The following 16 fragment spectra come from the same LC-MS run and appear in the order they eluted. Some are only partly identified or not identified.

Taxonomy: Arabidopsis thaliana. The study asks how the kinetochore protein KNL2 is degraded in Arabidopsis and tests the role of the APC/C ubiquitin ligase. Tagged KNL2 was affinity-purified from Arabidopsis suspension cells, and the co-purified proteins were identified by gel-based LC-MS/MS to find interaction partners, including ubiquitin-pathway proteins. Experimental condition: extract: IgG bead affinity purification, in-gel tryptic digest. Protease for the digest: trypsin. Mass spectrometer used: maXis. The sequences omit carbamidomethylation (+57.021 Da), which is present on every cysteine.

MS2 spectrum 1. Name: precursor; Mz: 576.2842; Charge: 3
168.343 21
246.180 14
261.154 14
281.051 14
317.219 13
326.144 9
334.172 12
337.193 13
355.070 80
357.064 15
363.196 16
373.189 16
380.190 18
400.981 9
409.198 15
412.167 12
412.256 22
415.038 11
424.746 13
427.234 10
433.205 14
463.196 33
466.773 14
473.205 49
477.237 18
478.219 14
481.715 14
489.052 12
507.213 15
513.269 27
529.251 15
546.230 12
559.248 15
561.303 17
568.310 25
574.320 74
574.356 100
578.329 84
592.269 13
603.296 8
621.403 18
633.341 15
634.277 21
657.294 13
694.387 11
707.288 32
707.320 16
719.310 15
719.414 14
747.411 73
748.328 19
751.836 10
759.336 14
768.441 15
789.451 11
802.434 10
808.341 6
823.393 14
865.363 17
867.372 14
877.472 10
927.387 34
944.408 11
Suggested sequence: EPIRPTAPGTN[Deamidated]DNTSR
Confidence: 0.90
Other candidates: EPIRPTAPGTNDN[Deamidated]TSR (0.05)
The peaks do not settle the modification site.
Peaks accounted for (top candidate):
363.196,y3
473.205,y9-NH3++
477.237,y4
481.715,y9++
559.248,y11-NH3++
592.269,y5
694.387,b6
707.288,y6
747.411,b7-H2O
808.341,y7
865.363,y8
944.408,y9-H2O

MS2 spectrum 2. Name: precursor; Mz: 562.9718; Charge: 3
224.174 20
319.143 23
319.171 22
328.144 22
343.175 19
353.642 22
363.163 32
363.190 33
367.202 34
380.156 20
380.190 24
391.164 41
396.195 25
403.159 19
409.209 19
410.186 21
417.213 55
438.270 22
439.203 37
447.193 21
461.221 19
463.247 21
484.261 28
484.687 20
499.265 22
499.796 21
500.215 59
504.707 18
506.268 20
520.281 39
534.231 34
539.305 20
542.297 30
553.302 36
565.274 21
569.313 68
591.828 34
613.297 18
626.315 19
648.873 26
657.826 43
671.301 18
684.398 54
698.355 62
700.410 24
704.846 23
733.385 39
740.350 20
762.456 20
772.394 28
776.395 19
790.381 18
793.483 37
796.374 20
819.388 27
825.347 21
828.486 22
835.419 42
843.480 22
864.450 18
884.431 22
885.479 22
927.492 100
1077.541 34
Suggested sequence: N[Deamidated]GFALVRPPGHHAGVR selected as M+1
Confidence: 0.45
Peaks accounted for:
367.202,y7++
391.164,b4
539.305,y5
542.297,y10++
591.828,y11++
698.355,b14-NH3++
733.385,y7
927.492,y9

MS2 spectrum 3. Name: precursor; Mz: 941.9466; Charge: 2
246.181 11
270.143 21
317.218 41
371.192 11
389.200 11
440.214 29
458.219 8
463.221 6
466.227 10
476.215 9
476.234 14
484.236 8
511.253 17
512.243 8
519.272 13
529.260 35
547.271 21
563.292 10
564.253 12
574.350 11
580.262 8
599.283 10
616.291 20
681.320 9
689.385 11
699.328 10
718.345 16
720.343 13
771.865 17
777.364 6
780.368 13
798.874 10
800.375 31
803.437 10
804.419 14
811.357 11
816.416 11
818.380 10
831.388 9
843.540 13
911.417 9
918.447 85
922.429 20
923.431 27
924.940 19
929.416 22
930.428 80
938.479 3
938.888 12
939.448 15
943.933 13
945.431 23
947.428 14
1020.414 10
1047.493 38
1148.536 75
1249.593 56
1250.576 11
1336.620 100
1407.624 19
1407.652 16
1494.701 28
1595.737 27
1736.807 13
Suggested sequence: STVTSASTTENN[Deamidated]DGTVAVK
Confidence: 0.60
Other candidates: STVTSASTTEN[Deamidated]NDGTVAVK (0.35)
The peaks do not settle the modification site.
Peaks accounted for (top candidate):
246.181,y2
270.143,b3-H2O
317.218,y3
371.192,b4-H2O
389.200,b4
458.219,b5-H2O
476.234,b5
519.272,a6
529.260,b6-H2O
547.271,b6
574.350,y6
616.291,b7-H2O
689.385,y7
804.419,y8
818.380,b9-H2O
918.447,y9
947.428,b10-H2O
1047.493,y10
1148.536,y11
1249.593,y12
1336.620,y13
1407.652,y14
1494.701,y15
1595.737,y16
1736.807,b18

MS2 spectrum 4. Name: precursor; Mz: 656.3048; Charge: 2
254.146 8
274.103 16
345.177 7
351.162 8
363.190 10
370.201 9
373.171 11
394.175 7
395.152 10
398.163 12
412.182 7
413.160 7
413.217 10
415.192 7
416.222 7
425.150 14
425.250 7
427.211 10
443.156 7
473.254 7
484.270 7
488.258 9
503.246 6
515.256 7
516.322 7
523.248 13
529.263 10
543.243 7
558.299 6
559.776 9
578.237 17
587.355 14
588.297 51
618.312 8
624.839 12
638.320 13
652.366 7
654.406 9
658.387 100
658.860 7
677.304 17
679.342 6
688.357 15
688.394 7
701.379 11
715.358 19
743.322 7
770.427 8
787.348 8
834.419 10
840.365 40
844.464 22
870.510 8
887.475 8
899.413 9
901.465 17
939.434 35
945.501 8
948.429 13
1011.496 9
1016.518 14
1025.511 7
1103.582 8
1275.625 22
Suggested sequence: SDAVVYVGCGER
Confidence: 0.90
Peaks accounted for:
274.103,b3
345.177,a4
373.171,b4
578.237,y5
677.304,y6
840.365,y7
939.434,y8

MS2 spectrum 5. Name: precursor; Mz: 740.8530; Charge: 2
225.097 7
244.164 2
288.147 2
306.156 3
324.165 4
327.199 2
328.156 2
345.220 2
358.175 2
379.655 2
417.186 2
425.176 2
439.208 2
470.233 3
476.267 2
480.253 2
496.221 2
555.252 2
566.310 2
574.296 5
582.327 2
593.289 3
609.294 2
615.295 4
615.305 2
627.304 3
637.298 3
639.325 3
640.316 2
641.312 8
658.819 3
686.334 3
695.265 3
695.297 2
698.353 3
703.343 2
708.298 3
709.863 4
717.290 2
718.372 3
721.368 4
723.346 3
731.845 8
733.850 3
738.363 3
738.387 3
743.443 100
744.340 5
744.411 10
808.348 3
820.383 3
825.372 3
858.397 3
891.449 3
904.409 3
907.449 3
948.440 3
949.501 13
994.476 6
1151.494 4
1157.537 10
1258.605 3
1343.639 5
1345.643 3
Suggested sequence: HSVYSNCRPTIF
Confidence: 0.85
Peaks accounted for:
225.097,b2
306.156,b3-H2O
324.165,b3
731.845,p-H2O++
907.449,y7
994.476,y8
1157.537,y9
1343.639,y11

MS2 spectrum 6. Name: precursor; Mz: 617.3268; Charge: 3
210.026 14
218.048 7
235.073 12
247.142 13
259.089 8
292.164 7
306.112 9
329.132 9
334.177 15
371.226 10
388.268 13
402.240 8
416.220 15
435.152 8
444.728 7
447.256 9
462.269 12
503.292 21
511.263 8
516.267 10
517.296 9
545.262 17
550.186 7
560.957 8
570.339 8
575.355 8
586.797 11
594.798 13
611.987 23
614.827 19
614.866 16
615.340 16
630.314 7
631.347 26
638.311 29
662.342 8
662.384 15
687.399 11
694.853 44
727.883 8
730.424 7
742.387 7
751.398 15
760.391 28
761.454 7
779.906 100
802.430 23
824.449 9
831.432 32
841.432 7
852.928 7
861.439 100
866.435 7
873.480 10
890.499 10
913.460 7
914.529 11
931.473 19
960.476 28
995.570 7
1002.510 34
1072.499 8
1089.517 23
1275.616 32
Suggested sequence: KYGLLSVEEAEQDAK[Methyl]R
Confidence: 0.70
Other candidates: KYGLLSVEEAEQDAKR[Methyl] (0.15)
The peaks do not settle the modification site.
Peaks accounted for (top candidate):
292.164,b2
334.177,int(YGL)
371.226,int(GLLS)
388.268,y3
416.220,y7++
462.269,b4
503.292,y4
545.262,y9++
575.355,b5
594.798,y10++
631.347,y5
638.311,y11++
662.384,b6
694.853,y12++
742.387,y6-H2O
751.398,y13++
760.391,y6
761.454,b7
779.906,y14++
831.432,y7
852.928,y15-NH3++
861.439,y15++
873.480,b8-NH3
890.499,b8
960.476,y8
1002.510,b9-NH3
1072.499,y9-NH3
1089.517,y9
1275.616,y11

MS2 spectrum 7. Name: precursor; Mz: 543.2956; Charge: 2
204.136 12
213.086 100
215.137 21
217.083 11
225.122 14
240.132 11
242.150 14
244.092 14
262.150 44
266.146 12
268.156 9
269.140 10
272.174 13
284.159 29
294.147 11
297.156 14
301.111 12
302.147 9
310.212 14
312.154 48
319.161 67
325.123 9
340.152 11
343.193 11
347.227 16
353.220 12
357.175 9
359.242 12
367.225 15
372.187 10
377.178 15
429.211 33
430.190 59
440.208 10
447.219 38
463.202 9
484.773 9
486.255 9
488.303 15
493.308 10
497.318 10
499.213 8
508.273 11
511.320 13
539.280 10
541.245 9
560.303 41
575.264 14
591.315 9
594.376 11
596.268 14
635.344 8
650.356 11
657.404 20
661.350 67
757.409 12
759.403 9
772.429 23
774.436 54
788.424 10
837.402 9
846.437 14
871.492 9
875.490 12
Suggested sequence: [Delta:H(2)C(2)]-EGVITIQDGK
Confidence: 0.90
Peaks accounted for:
204.136,y2
213.086,b2
215.137,int(IT)
242.150,int(IQ)
244.092,int(QD)
284.159,a3
294.147,b3-H2O
312.154,b3
319.161,y3
357.175,int(IQD)
429.211,y4-H2O
430.190,y4-NH3
447.219,y4
508.273,b5-H2O
560.303,y5
661.350,y6
757.409,y7-NH3
774.436,y7

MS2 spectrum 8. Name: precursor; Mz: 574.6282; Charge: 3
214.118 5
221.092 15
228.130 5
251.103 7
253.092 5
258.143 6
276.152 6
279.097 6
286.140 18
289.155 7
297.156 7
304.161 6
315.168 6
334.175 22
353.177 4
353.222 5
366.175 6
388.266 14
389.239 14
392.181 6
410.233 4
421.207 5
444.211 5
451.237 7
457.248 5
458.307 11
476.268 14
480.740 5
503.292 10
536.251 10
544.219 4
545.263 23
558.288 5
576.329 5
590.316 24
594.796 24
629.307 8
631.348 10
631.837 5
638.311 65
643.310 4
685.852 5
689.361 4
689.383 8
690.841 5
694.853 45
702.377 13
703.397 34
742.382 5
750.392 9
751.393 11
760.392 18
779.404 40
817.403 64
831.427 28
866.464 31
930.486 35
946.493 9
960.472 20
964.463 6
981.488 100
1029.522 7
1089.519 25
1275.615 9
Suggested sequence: YGLLSVEEAEQDAK[Methyl]R
Confidence: 0.70
Other candidates: YGLLSVEEAEQDAKR[Methyl] (0.15)
The peaks do not settle the modification site.
Peaks accounted for (top candidate):
221.092,b2
334.175,b3
388.266,y3
480.740,y8++
503.292,y4
536.251,y9-H2O++
545.263,y9++
594.796,y10++
629.307,y11-H2O++
631.348,y5
638.311,y11++
685.852,y12-H2O++
694.853,y12++
742.382,y6-H2O
751.393,y13++
760.392,y6
831.427,y7
960.472,y8
1089.519,y9
1275.615,y11

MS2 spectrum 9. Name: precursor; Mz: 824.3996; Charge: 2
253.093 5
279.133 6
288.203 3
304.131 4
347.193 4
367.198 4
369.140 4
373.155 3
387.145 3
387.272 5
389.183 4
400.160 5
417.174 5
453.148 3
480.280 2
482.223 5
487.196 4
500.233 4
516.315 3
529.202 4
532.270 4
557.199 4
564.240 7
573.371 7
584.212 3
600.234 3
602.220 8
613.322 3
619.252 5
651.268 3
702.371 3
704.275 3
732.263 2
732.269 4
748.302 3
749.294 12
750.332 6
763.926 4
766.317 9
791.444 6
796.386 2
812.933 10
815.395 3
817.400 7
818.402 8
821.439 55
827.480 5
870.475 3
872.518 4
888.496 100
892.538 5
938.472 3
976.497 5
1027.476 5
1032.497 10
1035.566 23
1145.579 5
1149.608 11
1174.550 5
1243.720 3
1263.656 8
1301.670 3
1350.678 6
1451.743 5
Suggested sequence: NMTGDEGATAIAEIVR
Confidence: 0.50
Peaks accounted for:
387.272,y3
516.315,y4
815.395,p-H2O++
872.518,y8
1301.670,y13

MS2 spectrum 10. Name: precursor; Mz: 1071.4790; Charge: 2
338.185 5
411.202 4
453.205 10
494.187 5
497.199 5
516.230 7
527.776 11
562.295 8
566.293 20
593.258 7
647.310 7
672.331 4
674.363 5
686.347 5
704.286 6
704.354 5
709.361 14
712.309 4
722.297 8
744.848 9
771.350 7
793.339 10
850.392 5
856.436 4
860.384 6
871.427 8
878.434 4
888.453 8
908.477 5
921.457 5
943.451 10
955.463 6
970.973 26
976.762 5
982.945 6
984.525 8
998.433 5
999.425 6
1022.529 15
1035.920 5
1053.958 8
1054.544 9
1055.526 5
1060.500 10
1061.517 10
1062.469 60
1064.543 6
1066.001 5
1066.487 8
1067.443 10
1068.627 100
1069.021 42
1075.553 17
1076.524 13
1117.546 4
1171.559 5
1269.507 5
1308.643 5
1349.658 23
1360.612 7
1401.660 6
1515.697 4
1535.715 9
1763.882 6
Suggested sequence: QQQENNNDLDSFFNSVSR
Confidence: 0.85
Peaks accounted for:
497.199,b4-NH3
562.295,y5
709.361,y6
856.436,y7
943.451,y8
998.433,y17-H2O++
1062.469,p-H2O++
1067.443,b9-NH3
1171.559,y10
1269.507,b11-NH3

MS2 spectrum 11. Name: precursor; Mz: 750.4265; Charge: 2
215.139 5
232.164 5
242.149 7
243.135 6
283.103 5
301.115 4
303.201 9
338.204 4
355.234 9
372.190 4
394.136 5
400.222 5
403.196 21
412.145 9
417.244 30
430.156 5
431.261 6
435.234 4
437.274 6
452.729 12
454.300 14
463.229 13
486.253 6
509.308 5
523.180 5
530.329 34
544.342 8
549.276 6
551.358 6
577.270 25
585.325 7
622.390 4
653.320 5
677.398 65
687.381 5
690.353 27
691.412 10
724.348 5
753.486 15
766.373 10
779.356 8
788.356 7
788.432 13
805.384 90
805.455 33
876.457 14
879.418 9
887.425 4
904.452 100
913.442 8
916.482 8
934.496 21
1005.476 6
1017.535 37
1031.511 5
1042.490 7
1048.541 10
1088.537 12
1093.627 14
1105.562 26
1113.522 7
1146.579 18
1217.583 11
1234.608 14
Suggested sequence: GTVLDVKPSPVVAAF
Confidence: 0.45
Peaks accounted for:
486.253,b5
585.325,b6
1093.627,b11

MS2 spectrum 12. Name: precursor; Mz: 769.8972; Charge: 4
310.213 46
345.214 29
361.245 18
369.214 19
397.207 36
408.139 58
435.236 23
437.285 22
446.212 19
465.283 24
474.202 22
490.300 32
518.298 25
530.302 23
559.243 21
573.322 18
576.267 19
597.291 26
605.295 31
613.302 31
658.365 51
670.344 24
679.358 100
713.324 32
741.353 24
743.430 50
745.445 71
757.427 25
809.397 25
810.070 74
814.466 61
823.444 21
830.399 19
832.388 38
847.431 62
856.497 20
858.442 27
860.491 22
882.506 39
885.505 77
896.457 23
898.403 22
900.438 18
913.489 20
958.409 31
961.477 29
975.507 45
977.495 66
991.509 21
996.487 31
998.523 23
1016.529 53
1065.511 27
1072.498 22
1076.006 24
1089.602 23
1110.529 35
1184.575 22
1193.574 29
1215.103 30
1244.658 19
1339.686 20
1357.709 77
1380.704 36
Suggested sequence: EPIPVLPTVHYN[Deamidated]MGGIPTNYHGEVVTIK
Confidence: 0.70
Other candidates: EPIPVLPTVHYNMGGIPTNYHGEVVTIK selected as M+1 (0.10)
Either deamidation, or the instrument picked a heavier isotope.
Peaks accounted for (top candidate):
310.213,int(IPV)
361.245,y3
369.214,int(GIPT)
435.236,int(PTVH)
518.298,b5-H2O
679.358,y12++
713.324,int(PTVHYN[Deamidated])
745.445,y7
810.070,y22+++
858.442,y16++
882.506,y8
977.495,b27+++
1357.709,y12

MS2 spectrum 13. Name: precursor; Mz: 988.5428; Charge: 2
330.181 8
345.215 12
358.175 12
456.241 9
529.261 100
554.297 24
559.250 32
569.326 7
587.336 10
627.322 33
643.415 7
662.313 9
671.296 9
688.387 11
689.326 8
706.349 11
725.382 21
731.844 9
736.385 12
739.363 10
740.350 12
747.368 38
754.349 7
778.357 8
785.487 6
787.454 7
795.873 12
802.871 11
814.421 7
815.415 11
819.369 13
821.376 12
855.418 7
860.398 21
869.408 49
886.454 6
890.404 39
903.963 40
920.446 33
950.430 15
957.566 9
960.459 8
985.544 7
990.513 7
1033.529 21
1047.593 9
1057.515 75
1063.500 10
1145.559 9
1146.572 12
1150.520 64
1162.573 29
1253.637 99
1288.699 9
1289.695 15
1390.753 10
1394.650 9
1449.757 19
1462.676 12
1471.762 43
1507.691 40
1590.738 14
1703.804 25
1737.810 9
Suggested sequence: SVSSLLTTTEAVVTEIPTK
Confidence: 0.55
Peaks accounted for:
345.215,y3
456.241,b5-H2O
569.326,b6-H2O
587.336,b6
688.387,b7
787.454,y7
957.566,y9
1288.699,b13

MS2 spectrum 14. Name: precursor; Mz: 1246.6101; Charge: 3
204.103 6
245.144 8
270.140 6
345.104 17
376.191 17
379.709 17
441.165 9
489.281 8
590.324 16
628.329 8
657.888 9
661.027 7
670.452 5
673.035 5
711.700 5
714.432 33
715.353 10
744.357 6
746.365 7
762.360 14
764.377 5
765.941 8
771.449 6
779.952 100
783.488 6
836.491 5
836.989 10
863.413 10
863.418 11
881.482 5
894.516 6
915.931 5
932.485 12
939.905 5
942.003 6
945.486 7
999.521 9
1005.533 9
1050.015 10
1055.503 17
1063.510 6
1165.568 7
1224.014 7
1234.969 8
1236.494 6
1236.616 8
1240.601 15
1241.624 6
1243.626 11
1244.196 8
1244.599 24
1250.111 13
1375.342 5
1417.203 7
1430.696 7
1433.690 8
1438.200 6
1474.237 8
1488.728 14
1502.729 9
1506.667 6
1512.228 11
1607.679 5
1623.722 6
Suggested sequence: FVEGDTITGGDLYATVFENTLMN[Deamidated]HLVALPPDAMGK
Confidence: 0.20
Other candidates: FVEGDTITGGDLYATVFEN[Deamidated]TLMNHLVALPPDAMGK (0.15)
The peaks do not settle the modification site.
Peaks accounted for (top candidate):
376.191,b3
715.353,y7
744.357,b7-H2O
762.360,b7
863.413,b8
1050.015,y19++
1240.601,p-H2O+++
1438.200,y27++
1488.728,y28++
1512.228,b28++

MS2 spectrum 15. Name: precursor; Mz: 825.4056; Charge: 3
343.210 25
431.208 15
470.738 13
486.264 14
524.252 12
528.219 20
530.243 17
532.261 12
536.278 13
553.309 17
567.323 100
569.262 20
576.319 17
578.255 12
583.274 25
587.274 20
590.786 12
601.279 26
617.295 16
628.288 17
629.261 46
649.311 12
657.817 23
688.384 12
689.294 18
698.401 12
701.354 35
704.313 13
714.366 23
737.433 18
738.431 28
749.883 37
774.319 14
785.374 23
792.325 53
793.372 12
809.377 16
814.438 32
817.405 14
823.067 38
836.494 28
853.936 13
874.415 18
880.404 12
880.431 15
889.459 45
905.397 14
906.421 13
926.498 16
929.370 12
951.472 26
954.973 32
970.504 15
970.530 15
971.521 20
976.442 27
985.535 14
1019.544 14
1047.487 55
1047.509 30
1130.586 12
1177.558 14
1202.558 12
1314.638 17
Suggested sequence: TLADNAGLNAMEIIAALYTGHGSGN
Confidence: 0.90
Peaks accounted for:
524.252,y11++
528.219,y6
569.262,b6-NH3
629.261,y7
774.319,y8-H2O
792.325,y8
905.397,y9
976.442,y10
1047.487,y11
1314.638,b13

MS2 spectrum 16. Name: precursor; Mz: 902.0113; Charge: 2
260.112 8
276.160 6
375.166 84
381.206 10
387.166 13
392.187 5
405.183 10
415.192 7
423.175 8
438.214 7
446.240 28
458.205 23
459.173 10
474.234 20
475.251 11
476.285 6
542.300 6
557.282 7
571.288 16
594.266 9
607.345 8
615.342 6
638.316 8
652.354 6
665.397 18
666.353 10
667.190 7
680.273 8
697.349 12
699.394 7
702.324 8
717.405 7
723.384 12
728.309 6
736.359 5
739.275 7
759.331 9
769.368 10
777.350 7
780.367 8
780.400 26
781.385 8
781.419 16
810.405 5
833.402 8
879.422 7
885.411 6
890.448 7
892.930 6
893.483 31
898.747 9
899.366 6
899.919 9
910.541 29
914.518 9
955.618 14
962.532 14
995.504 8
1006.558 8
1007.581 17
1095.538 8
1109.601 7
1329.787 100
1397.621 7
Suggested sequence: [Delta:H(2)C(2)]-SFNVPLLLLGGGGYTIR
Confidence: 0.90
Peaks accounted for:
375.166,b3
446.240,a4
474.234,b4
571.288,b5
665.397,y13++
666.353,y6
723.384,y7
780.400,y8
893.483,y9
910.541,b8
1006.558,y10
1329.787,y13